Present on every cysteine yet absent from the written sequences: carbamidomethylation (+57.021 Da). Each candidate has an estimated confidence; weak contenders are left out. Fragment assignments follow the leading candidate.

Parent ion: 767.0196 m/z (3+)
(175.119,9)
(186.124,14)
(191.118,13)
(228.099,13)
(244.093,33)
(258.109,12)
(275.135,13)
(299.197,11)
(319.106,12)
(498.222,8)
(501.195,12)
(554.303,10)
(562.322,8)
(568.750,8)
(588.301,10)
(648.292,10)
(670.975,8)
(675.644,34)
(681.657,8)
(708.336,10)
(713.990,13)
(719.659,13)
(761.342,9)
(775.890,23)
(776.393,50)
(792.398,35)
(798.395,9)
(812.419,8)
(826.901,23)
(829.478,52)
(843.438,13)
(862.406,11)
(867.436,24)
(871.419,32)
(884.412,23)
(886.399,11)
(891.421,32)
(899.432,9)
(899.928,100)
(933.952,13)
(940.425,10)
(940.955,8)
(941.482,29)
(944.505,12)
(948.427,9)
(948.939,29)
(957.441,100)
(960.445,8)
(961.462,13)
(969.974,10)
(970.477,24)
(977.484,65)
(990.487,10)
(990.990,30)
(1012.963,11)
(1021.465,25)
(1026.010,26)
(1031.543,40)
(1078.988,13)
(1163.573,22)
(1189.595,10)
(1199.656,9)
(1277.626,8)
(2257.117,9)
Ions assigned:
792.398	y7
977.484	y9 +GQ
1163.573	y10 +W
871.419	y16^2
899.928	y17^2 +G
957.441	y18^2 +N(deam)
1021.465	y19^2 +Q
1078.988	y20^2 +D
719.659	y20^3
258.109	b3 +AAD
501.195	b5 +QN(deam)
568.750	b12^2
244.093	y2-18
960.445	y9-17
862.406	y16-18^2
891.421	y17-17^2
948.427	y18-18^2
948.939	y18-17^2
1012.963	y19-17^2
761.342	p-17^3
Leading candidate: AADQN(deam)GGGGRHNWGQGFRLGDQ
Posterior probability: 90%
Modified residues: deamidation on N5
Elemental formula: C95H139N35O33
Monoisotopic mass: 2298.0275 Da
Mass error: +4.1 ppm
Matched intensity: 45%
Protein's organism: Homo sapiens
Residues the ladder does not order: G7-N12, G14-Q15, G16-Q22

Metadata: The biological source of the sample is Homo sapiens. Sample details: strain: U2OS; treatment: hydroxyurea; time: 2 h; extract: His10-SUMO-2 conjugate purification (denaturing). Acquired with HCD fragmentation.